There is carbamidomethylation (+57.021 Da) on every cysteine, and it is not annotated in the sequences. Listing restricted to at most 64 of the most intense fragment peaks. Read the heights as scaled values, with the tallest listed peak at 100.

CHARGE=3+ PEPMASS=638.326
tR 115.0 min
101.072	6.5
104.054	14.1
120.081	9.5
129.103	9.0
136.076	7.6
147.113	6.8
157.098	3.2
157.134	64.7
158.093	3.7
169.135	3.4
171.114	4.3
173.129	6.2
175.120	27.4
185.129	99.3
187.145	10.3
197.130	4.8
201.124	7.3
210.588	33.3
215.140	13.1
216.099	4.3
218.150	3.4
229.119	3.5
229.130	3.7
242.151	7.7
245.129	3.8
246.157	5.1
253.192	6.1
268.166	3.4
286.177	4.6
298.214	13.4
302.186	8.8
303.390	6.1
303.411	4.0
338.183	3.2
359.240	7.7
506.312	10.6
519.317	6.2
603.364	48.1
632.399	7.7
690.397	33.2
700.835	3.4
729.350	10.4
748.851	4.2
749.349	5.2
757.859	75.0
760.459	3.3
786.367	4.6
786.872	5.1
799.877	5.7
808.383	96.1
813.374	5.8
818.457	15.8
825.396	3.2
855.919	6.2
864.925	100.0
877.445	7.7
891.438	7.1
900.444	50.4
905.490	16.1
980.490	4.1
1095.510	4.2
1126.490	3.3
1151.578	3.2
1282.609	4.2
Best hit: IALTGGVENMSQSPFIAR and a sodium ion in place of a proton (+21.982 Da), position not fixed by the fragments
ID confidence: high, 90%
Other contenders: none found
Taxon: Drosophila melanogaster
Peak annotations:
101.072	6.5 immonium Q
104.054	14.1 immonium M
120.081	9.5 immonium F
129.103	9.0 int(GV-CO)
136.076	7.6 n/a
147.113	6.8 n/a
157.098	3.2 int(GV)
157.134	64.7 a2
158.093	3.7 y1-NH3
169.135	3.4 n/a
171.114	4.3 n/a
173.129	6.2 n/a
175.120	27.4 y1
185.129	99.3 b2
187.145	10.3 int(LT-CO)
197.130	4.8 int(LT-H2O)
201.124	7.3 n/a
210.588	33.3 n/a
215.140	13.1 int(LT)
216.099	4.3 int(SQ)
218.150	3.4 n/a
229.119	3.5 n/a
229.130	3.7 y2-NH3
242.151	7.7 n/a
245.129	3.8 int(PF)
246.157	5.1 y2
253.192	6.1 n/a
268.166	3.4 int(ALT-H2O)
286.177	4.6 int(ALT)
298.214	13.4 b3
302.186	8.8 y5 2+
303.390	6.1 n/a
303.411	4.0 n/a
338.183	3.2 n/a
359.240	7.7 y3
506.312	10.6 y4
519.317	6.2 n/a
603.364	48.1 y5
632.399	7.7 n/a
690.397	33.2 y6
700.835	3.4 y12 2+
729.350	10.4 y13 2+
748.851	4.2 y14-H2O 2+
749.349	5.2 y14-NH3 2+
757.859	75.0 y14 2+
760.459	3.3 n/a
786.367	4.6 n/a
786.872	5.1 n/a
799.877	5.7 y15-NH3 2+
808.383	96.1 y15 2+
813.374	5.8 n/a
818.457	15.8 y7
825.396	3.2 n/a
855.919	6.2 y16-H2O 2+
864.925	100.0 y16 2+
877.445	7.7 b9
891.438	7.1 y17-H2O 2+
900.444	50.4 y17 2+
905.490	16.1 y8
980.490	4.1 n/a
1095.510	4.2 b11
1126.490	3.3 n/a
1151.578	3.2 n/a
1282.609	4.2 n/a

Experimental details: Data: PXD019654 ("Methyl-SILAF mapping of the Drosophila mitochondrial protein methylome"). The sample was taken from Drosophila melanogaster. The peptides result from digestion with trypsin. Tandem mass spectra were obtained by HCD.